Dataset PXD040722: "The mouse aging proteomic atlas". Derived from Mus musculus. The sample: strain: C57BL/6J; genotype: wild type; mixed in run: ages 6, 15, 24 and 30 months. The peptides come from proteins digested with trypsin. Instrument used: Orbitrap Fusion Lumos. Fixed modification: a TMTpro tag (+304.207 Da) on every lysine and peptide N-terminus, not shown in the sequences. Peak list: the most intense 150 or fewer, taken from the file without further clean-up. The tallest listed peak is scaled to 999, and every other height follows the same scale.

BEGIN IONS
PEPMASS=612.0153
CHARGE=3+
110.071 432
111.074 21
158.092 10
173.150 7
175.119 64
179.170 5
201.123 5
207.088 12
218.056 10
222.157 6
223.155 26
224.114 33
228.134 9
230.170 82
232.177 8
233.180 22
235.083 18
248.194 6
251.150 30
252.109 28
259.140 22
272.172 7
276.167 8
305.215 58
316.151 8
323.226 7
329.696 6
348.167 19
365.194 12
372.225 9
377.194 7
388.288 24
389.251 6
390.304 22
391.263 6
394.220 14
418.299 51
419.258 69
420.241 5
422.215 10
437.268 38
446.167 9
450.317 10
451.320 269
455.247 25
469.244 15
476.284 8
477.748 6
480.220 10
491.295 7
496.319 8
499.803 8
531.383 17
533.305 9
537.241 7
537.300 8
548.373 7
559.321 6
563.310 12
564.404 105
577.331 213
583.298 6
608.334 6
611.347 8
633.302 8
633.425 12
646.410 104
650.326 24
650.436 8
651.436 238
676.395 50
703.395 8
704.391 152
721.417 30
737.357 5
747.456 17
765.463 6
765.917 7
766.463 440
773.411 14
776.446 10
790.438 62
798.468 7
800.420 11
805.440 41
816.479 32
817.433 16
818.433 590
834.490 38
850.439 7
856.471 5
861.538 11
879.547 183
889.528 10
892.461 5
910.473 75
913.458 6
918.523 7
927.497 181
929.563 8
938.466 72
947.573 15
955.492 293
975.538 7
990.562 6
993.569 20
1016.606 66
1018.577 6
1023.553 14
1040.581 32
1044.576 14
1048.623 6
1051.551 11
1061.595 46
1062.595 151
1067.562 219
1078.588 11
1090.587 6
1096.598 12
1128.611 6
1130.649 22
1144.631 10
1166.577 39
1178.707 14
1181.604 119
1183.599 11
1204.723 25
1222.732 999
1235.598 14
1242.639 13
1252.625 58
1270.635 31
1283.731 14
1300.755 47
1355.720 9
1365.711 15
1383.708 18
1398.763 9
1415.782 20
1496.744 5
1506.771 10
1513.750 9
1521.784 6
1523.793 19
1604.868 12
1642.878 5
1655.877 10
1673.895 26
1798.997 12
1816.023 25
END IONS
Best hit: NDGLNHLDSLK
Posterior probability: 99%
Runners-up: none in contention
PTMs: only the fixed ones
Formula: C67[13C]14H134N18[15N]4O25
Theoretical neutral mass: 1833.0242 Da
Error: -0.0 ppm
Explained intensity: 54%
Bond coverage: 9 of 10
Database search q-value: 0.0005
Observed mass: 1833.024 Da
Peptide ends: one end was not made by the enzyme
What each peak is: [(110.071, "H immonium"), (111.074, "H immonium isotope"), (201.123, "internal-SL"), (223.155, "internal-HL-CO"), (224.114, "internal-NH-CO"), (228.134, "internal-LN"), (251.150, "internal-HL"), (252.109, "internal-NH"), (305.215, "cleaved tag"), (316.151, "internal-LDS"), (365.194, "internal-LNH"), (391.263, "a1"), (419.258, "b1"), (422.215, "internal-GLNH"), (451.320, "y1"), (469.244, "b6-H2O^2"), (480.220, "internal-NHLD"), (499.803, "y6-H2O^2"), (563.310, "a3"), (564.404, "y2"), (583.298, "b8-H2O^2"), (633.425, "y3-H2O"), (651.436, "y3"), (676.395, "a4"), (704.391, "b4"), (766.463, "y4"), (790.438, "a5"), (800.420, "b5-H2O"), (818.433, "b5"), (861.538, "y5-H2O"), (879.547, "y5"), (927.497, "a6"), (938.466, "b6-NH3"), (955.492, "b6"), (1016.606, "y6"), (1051.551, "b7-NH3"), (1130.649, "y7"), (1166.577, "b8-NH3"), (1183.599, "b8"), (1242.639, "a9"), (1252.625, "b9-H2O"), (1270.635, "b9"), (1283.731, "y9-NH3"), (1300.755, "y9"), (1355.720, "a10"), (1365.711, "b10-H2O"), (1383.708, "b10"), (1398.763, "y10-NH3"), (1415.782, "y10")]